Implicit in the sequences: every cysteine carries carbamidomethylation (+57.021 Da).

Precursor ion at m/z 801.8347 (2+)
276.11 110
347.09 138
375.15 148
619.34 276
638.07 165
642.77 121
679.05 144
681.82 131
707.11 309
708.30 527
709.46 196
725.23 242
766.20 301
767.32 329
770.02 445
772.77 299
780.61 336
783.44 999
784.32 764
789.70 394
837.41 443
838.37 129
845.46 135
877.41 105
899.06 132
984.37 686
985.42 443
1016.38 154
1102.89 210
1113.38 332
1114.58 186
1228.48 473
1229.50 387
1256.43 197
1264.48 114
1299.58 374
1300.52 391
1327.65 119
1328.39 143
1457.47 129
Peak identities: y6+ 708.30; y7+ 837.41; y8+ 984.37; y9+ 1113.38; y10+ 1228.48; y11+ 1299.58; y12++ 707.11; b3+ 375.15; b5+ 619.34; b6+ 766.20; b10+ 1256.43; b11+ 1327.65; b7-H2O+ 877.41; y2+ or a2+ 276.11; y3+ or a3+ 347.09; y6+ isotope 709.46; y7+ isotope 838.37; y8+ isotope 985.42; y10+ isotope 1229.50
Top hit: [Acetyl]-FNADEFEDM[Oxidation]VAEK
Match confidence: 0.80
Measured neutral mass: 1601.655 Da

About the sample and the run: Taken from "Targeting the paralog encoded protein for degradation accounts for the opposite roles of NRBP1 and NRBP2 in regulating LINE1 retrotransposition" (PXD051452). Taxonomy: Homo sapiens. Experimental condition: strain: MCF-7; material: cells; extract: immunoprecipitate, in-gel trypsin digest. Peptides were produced with trypsin as the protease. MS2 resolution: low (0.5 m/z tolerance).